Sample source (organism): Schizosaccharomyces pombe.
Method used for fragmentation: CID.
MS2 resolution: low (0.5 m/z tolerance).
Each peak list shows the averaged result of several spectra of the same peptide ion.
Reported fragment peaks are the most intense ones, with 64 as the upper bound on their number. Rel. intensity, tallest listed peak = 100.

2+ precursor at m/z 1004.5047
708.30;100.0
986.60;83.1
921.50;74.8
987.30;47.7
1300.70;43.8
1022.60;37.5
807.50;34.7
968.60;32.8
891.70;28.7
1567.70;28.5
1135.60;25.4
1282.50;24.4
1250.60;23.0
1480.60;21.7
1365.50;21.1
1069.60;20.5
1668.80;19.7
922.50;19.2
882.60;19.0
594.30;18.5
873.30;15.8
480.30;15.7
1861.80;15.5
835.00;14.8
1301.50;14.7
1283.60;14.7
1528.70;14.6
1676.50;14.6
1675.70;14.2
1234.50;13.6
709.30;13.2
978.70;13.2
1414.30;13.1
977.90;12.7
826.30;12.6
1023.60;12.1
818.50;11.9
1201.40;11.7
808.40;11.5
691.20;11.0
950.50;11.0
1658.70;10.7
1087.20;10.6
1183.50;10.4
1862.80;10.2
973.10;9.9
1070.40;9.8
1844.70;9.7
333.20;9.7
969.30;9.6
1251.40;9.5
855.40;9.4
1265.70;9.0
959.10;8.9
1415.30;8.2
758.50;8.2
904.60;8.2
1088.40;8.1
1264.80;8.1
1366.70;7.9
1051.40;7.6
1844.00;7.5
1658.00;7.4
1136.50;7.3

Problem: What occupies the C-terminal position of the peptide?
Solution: Residue: lysine (K).

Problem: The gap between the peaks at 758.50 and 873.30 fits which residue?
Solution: The spacing of 114.80 matches aspartate (D), whose residue mass is 115.03.

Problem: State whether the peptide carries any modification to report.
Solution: Modifications to report: none.

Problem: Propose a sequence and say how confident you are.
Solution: LLLTSDDDLTNVNNFWK (prob. 99%)

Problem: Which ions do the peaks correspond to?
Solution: 708.30 y(5); 986.60 b(9); 921.50 y(7); 1300.70 b(12); 1022.60 y(8); 807.50 y(6); 891.70 y(15)^2+; 1567.70 y(13); 1135.60 y(9); 1250.60 y(10); 1480.60 y(12); 1365.50 y(11); 1069.60 b(10)-H2O; 1668.80 y(14); 922.50 y(7) 13C; 882.60 y(15)-H2O^2+; 594.30 y(4); 873.30 b(8); 480.30 y(3); 1861.80 b(16); 835.00 y(14)^2+; 1301.50 b(12) 13C; 1528.70 b(14); 1676.50 b(15) 13C; 1675.70 b(15); 709.30 y(5) 13C; 1023.60 y(8) 13C; 808.40 y(6) 13C; 1658.70 b(15)-NH3; 1183.50 b(11)-H2O; 1862.80 b(16) 13C; 1070.40 b(10)-H2O 13C; 333.20 y(2); 1251.40 y(10) 13C; 855.40 b(8)-H2O; 758.50 b(7); 1366.70 y(11) 13C; 1844.00 b(16)-H2O; 1658.00 b(15)-H2O; 1136.50 y(9) 13C

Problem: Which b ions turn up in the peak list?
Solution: b7, b8, b9, b12, b14, b15 and b16.

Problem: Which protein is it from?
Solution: Uncharacterized methyltransferase C1347.09 (SPBC1347.09, O94628), residues 59 to 75.

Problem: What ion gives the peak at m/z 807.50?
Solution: m/z 807.50, ion y(6), the last 6 residues (VNNFWK), charge 1+.

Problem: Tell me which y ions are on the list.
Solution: y2, y3, y4, y5, y6, y7, y8, y9, y10, y11, y12, y13, y14 and y15.